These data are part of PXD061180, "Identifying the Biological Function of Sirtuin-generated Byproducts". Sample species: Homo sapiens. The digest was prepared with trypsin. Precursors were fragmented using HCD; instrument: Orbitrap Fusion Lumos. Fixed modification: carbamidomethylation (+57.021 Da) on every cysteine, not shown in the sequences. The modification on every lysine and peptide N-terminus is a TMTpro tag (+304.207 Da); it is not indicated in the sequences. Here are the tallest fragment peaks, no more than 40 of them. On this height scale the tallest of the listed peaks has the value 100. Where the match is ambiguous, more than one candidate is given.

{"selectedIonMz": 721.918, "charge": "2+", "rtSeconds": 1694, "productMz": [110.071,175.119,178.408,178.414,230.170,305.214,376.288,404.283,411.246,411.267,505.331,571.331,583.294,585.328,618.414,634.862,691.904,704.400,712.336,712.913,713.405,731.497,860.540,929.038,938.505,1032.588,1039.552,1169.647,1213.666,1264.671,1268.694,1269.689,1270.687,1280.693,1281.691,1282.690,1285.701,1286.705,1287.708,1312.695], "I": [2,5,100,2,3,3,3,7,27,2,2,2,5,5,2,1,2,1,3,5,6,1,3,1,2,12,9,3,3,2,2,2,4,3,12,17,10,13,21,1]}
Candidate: VTLLEGDHVR
Reliability: 99%
Also possible: none found
Elemental formula: C57[13C]7H108N16[15N]2O19
Explained intensity: 34%
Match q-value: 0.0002
Source protein: Cold shock domain-containing protein E1 (CSDE1, O75534)
Position in protein: 308-317
Taxon: Homo sapiens
Fragment matches: {"y1": 175.119, "y3": 411.246, "y5": 583.294, "y6": 712.336, "y8": 938.505, "y9": 1039.552, "b1": 404.283, "b2": 505.331, "b3": 618.414, "b4": 731.497, "b5": 860.540, "b7": 1032.588, "b8": 1169.647, "b8++": 585.328, "b9++": 634.862, "a1": 376.288, "precursor-H2O++": 712.913, "precursor-NH3++": 713.405, "Imm-H": 110.071, "tag ion": 305.214}